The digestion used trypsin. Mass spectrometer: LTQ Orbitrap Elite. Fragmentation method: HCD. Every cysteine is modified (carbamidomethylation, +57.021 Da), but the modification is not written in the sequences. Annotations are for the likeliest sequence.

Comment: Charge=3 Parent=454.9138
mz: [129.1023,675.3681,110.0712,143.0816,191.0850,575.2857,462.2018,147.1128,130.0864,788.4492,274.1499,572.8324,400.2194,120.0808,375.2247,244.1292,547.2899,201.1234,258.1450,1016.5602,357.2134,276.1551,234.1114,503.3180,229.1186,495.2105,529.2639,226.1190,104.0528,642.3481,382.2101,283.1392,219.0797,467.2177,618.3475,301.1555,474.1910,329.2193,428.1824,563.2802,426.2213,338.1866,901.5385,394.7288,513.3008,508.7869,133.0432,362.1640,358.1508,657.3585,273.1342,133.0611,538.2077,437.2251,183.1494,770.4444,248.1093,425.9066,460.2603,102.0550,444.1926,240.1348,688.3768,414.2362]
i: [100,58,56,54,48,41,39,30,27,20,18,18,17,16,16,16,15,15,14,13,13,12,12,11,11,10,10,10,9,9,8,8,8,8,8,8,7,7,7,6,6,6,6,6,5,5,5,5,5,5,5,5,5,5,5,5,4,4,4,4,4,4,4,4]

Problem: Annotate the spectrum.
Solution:
y1 +K 147.1128
y2 +E 276.1551
y3 +V 375.2247
y4 +K 503.3180
y5 +D 618.3475
y6 +G 675.3681
y6²⁺ 338.1866
y7 +L 788.4492
y7²⁺ 394.7288
y9 +EV 1016.5602
y9²⁺ 508.7869
y10²⁺ +K 572.8324
b2 +AM(ox) 219.0797
b5 +KEV 575.2857
b6 +L 688.3768
y1-H2O 129.1023
y1-NH3 130.0864
y2-H2O 258.1450
y3-H2O 357.2134
y6-H2O 657.3585
y7-H2O 770.4444
a2 191.0850
a5 547.2899
internal-EV-CO 201.1234
internal-EV 229.1186
internal-DK 244.1292
internal-GDKV 400.2194
internal-LGDK 414.2362
imm E 102.0550
imm M 104.0528

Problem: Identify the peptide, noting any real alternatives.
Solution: AM(ox)KEVLGDKVEK
P(correct): 0.99

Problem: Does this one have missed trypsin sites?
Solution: 2, C-terminal to K3 and K9.

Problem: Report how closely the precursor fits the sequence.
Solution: The error is -2.1 ppm, given a calculated m/z of 454.9148.

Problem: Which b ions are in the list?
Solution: b2, b5 and b6.